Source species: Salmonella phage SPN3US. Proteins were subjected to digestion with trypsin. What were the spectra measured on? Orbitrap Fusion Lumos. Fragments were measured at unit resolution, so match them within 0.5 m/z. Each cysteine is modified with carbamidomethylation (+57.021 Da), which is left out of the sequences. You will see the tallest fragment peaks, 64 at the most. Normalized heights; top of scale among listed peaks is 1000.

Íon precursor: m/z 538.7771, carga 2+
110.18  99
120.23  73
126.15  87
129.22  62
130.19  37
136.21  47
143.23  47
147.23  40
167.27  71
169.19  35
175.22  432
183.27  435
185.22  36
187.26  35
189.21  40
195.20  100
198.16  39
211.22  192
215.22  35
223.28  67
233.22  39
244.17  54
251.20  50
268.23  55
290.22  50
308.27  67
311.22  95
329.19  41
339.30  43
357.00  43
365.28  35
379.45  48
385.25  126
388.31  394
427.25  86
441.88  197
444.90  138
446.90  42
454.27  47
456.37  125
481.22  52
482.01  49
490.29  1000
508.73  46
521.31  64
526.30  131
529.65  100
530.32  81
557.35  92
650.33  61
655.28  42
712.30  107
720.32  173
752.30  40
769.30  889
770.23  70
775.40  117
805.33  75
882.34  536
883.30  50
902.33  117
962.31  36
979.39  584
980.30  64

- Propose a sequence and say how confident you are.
  PPLGGEVHDR, confident, 99%

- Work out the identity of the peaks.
  110.18 (immonium H), 175.22 (y1), 195.20 (b2), 308.27 (b3), 365.28 (b4), 385.25 (y7²⁺ or b8-H2O²⁺), 427.25 (y3), 441.88 (y8²⁺), 490.29 (y9²⁺), 526.30 (y4), 529.65 (p-H2O²⁺), 650.33 (b7), 655.28 (y5), 712.30 (y6), 752.30 (y7-NH3), 769.30 (y7), 770.23 (y7 M+1), 882.34 (y8), 883.30 (y8 M+1), 902.33 (b9), 979.39 (y9), 980.30 (y9 M+1)

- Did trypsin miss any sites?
  Zero.

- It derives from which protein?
  Uncharacterized protein (SPN3US_0111, G5DEK4), residues 26 to 35.

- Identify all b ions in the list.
  b2, b3, b4, b7 and b9.